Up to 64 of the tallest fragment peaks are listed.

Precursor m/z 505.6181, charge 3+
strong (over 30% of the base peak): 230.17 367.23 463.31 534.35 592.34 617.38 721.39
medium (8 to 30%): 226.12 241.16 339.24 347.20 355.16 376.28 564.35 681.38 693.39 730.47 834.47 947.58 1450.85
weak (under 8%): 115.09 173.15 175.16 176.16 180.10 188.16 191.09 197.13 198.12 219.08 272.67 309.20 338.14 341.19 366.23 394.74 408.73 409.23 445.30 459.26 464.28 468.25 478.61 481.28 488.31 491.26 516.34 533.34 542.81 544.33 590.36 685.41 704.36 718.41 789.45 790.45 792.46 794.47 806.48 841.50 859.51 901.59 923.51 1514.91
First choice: (tmt)-HPQELM(ox)ASK(tmt)
Match probability: 99%
Precursor error: -0.2 ppm; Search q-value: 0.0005; Species: Mus musculus; Observed mass: 1513.832 Da; Order taken from the database: none
Ions assigned: int M(ox)A-CO (191.09), int PQ-CO (198.12), int M(ox)A (219.08), int PQ (226.12), cleaved tag (230.17), y4-CH4SO²⁺ (309.20), a1 (339.24), y4²⁺ (341.19), int PQE (355.16), b1 (367.23), y1 (376.28), b5-H2O²⁺ (408.73), b5-NH3²⁺ (409.23), y2-H2O (445.30), y2 (463.31), b2 (464.28), int PQEL (468.25), b6²⁺ (491.26), y3-H2O (516.34), y3 (534.35), a3 (564.35), b3 (592.34), y4-CH4SO (617.38), y4 (681.38), a4 (693.39), b4-NH3 (704.36), b4 (721.39), y5-CH4SO (730.47), y5 (794.47), a5 (806.48), b5 (834.47), y6-CH4SO (859.51), y6 (923.51)

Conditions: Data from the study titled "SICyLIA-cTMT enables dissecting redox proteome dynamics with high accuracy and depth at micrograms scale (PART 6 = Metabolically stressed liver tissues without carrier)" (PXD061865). Organism: Mus musculus. Recorded for this sample: strain: C57BL/6J background; material: liver; tmt channels: wild type and ob/ob mouse livers. Proteins were subjected to digestion with trypsin. Spectrometer: Orbitrap Fusion Lumos. Processing: isotope clusters collapsed and converted to charge 1; other peaks left as measured.